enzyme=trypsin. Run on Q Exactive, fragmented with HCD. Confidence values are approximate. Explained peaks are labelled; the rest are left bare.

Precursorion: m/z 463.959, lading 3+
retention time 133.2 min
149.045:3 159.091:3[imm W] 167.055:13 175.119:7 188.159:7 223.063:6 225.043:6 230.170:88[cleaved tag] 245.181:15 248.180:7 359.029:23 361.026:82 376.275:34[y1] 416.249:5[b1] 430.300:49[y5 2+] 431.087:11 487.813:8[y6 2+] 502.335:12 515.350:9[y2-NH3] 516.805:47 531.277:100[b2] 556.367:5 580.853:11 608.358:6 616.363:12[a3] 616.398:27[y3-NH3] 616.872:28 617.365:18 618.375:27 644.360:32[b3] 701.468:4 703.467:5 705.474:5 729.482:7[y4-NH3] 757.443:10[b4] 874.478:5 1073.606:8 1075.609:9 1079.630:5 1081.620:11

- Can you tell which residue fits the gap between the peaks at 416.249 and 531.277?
  The observed gap, 115.028, agrees with the residue mass of aspartate (D), 115.027.

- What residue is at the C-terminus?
  It is lysine (K).

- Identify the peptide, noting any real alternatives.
  [+229.1629]-WDIITRK[+229.1629] - high, 99%